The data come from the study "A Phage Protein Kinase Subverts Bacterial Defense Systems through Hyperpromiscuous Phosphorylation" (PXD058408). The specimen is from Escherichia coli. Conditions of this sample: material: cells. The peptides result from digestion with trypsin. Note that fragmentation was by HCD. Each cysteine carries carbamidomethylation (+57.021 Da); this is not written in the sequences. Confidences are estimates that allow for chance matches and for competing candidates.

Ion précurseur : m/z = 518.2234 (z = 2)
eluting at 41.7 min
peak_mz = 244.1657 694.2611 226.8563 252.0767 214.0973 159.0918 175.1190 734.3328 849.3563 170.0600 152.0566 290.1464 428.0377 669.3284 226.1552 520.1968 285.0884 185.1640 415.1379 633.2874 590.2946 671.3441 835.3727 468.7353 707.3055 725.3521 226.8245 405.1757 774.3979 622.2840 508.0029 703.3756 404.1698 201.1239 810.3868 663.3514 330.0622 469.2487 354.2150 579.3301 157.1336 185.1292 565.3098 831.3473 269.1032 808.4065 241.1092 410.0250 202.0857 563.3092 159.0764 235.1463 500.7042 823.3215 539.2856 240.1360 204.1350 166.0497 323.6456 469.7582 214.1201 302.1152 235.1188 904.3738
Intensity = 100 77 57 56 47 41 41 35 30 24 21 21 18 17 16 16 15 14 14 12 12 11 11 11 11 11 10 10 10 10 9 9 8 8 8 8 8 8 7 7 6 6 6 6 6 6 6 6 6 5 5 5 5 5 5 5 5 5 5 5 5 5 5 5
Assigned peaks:
imm(W)	159.09
y1	175.12
y2	290.15
b2	302.12
y3	405.18
y4	520.20
y5	633.29
y6	734.33
y7-H2O	831.35
y7	849.36
Putative peptide: WDTLDDDR
Assignment confidence: 99%
Mods: none; Error: +1.7 ppm; Explained intensity: 22%; Organism: Escherichia coli; Measured neutral mass: 1034.432 Da; Residues whose order the peaks leave open: none